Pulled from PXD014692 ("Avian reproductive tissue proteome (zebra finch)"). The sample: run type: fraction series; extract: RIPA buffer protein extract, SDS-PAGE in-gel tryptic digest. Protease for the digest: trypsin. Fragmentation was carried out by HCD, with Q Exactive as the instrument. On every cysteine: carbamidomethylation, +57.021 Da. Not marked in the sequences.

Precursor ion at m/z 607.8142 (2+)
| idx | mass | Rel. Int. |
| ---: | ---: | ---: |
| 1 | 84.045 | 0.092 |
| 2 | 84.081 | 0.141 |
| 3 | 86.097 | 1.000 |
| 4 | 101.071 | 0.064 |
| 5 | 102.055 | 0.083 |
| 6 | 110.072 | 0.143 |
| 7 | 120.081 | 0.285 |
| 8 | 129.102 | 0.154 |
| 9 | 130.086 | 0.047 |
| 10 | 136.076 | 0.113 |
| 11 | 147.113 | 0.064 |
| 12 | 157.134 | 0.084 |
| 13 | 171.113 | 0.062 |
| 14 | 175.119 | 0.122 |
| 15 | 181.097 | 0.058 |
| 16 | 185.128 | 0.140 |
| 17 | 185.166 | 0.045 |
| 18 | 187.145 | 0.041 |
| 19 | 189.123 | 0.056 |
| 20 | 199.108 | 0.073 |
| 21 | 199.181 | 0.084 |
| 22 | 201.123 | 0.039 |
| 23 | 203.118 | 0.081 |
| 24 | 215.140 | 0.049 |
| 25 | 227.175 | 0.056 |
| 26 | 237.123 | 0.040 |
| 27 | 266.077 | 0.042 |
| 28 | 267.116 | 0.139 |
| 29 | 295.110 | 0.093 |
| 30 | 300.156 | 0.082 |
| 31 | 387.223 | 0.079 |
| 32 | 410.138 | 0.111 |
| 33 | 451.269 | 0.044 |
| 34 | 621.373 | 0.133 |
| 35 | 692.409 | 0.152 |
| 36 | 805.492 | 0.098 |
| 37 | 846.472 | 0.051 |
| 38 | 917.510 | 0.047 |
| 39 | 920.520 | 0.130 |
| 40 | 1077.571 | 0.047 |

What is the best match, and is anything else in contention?
M(ox)FDLAGIIYR
Chance of being right: 0.99

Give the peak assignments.
86.097 -> Imm-L/I, 120.081 -> Imm-F, 136.076 -> Imm-Y, 157.134 -> LA-28 internal, 171.113 -> GI internal, 175.119 -> y1, 185.128 -> LA internal, 199.181 -> II-28 internal, 227.175 -> II internal, 267.116 -> a2, 295.110 -> b2, 300.156 -> DLA internal, 410.138 -> b3, 451.269 -> y3, 621.373 -> y5, 692.409 -> y6, 805.492 -> y7, 920.520 -> y8

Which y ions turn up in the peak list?
y1, y3, y5, y6, y7 and y8.

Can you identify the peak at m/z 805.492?
The signal at m/z 805.492 is annotated y7: the last 7 residues (LAGIIYR), charge 1+.

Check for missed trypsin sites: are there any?
Missed cleavages: none.

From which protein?
Deoxycytidylate deaminase (DCTD, A0A674GDI0), residues 346 to 355.